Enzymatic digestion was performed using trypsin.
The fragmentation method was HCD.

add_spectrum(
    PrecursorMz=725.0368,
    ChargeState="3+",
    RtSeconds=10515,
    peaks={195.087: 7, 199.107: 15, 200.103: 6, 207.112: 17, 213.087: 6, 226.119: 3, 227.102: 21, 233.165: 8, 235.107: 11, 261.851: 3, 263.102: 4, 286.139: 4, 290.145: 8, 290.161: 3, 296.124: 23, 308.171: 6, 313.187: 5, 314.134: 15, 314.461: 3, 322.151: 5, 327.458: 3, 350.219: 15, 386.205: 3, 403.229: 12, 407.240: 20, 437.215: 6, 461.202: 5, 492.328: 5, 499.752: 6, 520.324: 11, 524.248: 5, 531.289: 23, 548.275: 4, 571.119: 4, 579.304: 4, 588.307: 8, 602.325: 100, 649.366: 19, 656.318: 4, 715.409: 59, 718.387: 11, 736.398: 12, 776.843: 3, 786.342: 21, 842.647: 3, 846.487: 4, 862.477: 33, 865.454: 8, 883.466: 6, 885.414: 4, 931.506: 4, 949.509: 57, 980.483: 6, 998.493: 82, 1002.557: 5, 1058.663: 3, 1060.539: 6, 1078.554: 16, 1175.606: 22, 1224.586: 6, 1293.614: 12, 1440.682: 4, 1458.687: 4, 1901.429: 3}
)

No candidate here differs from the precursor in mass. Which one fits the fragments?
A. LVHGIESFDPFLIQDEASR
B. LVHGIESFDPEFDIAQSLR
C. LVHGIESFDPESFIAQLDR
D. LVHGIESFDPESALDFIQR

Final answer: C, LVHGIESFDPESFIAQLDR.

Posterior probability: 0.99
Fragment assignments: 195.087: int(HG), 199.107: int(PE-CO), 200.103: int(AQ), 207.112: int(SF-CO), 213.087: int(DP), 227.102: int(PE), 235.107: int(SF), 263.102: int(FD), 290.145: y2, 296.124: int(PES-H2O), 308.171: int(HGI), 313.187: int(IAQ), 314.134: int(PES), 350.219: b3, 386.205: y3-NH3, 403.229: y3, 407.240: b4, 437.215: int(HGIE), 461.202: int(PESF), 492.328: a5, 499.752: b9 2+, 520.324: b5, 531.289: y4, 548.275: b10 2+, 579.304: y10-H2O 2+, 588.307: y10 2+, 602.325: y5, 649.366: b6, 656.318: b12 2+, 715.409: y6, 718.387: b7-H2O, 736.398: b7, 862.477: y7, 865.454: b8-H2O, 883.466: b8, 931.506: y8-H2O, 949.509: y8, 980.483: b9-H2O, 998.493: b9, 1060.539: y9-H2O, 1078.554: y9, 1175.606: y10, 1224.586: b11, 1293.614: b12-H2O, 1440.682: b13-H2O, 1458.687: b13